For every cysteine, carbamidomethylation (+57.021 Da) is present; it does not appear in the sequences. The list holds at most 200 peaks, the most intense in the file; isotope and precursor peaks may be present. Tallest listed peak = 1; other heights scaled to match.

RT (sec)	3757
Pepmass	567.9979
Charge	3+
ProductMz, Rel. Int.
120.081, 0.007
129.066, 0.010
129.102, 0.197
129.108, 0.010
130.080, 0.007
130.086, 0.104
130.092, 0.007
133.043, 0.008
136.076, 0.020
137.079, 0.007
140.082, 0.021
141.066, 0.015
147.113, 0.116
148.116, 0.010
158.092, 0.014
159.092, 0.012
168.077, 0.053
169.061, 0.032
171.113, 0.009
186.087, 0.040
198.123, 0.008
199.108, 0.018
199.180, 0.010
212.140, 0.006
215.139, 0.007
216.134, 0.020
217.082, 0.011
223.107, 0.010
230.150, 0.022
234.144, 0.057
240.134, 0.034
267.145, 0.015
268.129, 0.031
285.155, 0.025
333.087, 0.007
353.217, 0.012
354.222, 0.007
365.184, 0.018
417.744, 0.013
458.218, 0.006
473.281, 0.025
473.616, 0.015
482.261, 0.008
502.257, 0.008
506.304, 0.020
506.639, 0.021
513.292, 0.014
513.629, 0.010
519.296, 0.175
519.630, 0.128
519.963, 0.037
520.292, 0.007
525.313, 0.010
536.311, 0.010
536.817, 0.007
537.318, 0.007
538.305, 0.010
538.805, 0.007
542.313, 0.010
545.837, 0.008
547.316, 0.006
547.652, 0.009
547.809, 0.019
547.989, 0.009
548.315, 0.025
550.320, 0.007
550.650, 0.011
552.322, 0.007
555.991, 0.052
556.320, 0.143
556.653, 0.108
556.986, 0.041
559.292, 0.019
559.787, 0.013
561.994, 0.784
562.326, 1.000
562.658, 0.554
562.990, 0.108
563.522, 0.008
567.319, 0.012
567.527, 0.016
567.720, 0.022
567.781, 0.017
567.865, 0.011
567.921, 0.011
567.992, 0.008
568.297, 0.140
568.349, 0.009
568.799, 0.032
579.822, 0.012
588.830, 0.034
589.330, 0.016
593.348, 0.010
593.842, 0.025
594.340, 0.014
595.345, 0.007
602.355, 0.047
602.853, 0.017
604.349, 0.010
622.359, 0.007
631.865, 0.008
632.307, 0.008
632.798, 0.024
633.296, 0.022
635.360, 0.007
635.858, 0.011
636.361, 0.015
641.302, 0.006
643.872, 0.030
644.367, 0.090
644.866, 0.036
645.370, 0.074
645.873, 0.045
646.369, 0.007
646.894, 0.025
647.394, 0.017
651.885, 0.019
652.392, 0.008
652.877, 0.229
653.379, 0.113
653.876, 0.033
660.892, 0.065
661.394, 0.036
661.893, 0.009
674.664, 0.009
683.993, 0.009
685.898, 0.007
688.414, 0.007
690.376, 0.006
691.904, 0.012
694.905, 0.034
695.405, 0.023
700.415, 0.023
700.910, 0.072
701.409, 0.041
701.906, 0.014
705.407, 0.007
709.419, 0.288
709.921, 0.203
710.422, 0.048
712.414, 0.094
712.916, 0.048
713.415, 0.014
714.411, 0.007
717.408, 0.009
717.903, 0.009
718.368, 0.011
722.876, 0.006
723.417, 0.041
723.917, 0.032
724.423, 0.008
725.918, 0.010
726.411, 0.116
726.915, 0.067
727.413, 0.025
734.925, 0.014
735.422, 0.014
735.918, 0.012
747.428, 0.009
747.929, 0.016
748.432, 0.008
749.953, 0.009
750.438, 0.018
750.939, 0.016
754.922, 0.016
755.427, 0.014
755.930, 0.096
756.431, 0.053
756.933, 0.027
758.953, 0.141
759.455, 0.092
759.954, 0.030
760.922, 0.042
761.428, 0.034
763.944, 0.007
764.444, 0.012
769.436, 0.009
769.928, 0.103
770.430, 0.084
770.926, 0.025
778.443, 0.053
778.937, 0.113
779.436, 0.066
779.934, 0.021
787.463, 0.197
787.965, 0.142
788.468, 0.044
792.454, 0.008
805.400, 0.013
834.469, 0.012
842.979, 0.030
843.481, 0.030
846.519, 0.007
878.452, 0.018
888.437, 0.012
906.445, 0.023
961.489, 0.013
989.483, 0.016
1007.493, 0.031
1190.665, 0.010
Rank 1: QGVLTNSRVRLLMSK
Probability correct: 0.99
PTMs: none | Mass error: -0.1 ppm | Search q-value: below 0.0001
Fragment matches: 147.113 y1, 234.144 y2, 365.184 y3, 846.519 y7, 602.355 y10++, 652.877 y11++, 709.419 y12++, 473.281 y12+++, 758.953 y13++, 506.304 y13+++, 787.463 y14++, 525.313 y14+++, 186.087 b2, 285.155 b3, 556.320 b10++, 734.925 b13++, 778.443 b14++, 129.102 y1-H2O, 130.086 y1-NH3, 216.134 y2-H2O, 593.348 y10-H2O++, 593.842 y10-NH3++, 643.872 y11-H2O++, 644.367 y11-NH3++, 700.415 y12-H2O++, 700.910 y12-NH3++, 749.953 y13-H2O++, 750.438 y13-NH3++, 168.077 b2-H2O, 169.061 b2-NH3, 267.145 b3-H2O, 268.129 b3-NH3, 482.261 b5-NH3, 547.316 b10-H2O++, 547.809 b10-NH3++, 604.349 b11-NH3++, 660.892 b12-NH3++, 725.918 b13-H2O++, 726.411 b13-NH3++, 769.436 b14-H2O++, 769.928 b14-NH3++, 158.092 a2, 561.994 prec-H2O+++, 562.326 prec-NH3+++, 215.139 internal LT, 148.116 y1 M+1, 473.616 y12+++ M+1, 506.639 y13+++ M+1, 548.315 b10-NH3++ M+1, 562.658 prec-NH3+++ M+1, 562.990 prec-NH3+++ M+2, 594.340 y10-NH3++ M+1, 602.853 y10++ M+1, 644.866 y11-NH3++ M+1, 653.379 y11++ M+1, 653.876 y11++ M+2, 661.394 b12-NH3++ M+1, 661.893 b12-NH3++ M+2, 701.409 y12-NH3++ M+1, 701.906 y12-NH3++ M+2, 709.921 y12++ M+1, 710.422 y12++ M+2, 726.915 b13-NH3++ M+1, 727.413 b13-NH3++ M+2, 735.422 b13++ M+1, 735.918 b13++ M+2, 750.939 y13-NH3++ M+1, 759.455 y13++ M+1, 759.954 y13++ M+2, 770.430 b14-NH3++ M+1, 770.926 b14-NH3++ M+2, 787.965 y14++ M+1, 788.468 y14++ M+2

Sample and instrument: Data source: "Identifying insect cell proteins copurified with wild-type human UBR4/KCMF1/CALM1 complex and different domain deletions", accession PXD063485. Taxonomy: Trichoplusia ni. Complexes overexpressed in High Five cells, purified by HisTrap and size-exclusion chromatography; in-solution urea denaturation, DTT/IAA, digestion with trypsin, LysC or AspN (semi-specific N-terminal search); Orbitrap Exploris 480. Conditions of this sample: strain: High Five cells; material: purified recombinant human UBR4/KCMF1/CALM1 complex with copurified insect proteins; extract: HisTrap affinity and size-exclusion purification. Proteolysis: trypsin. The spectra come from Orbitrap Exploris 480, and fragmentation was by HCD.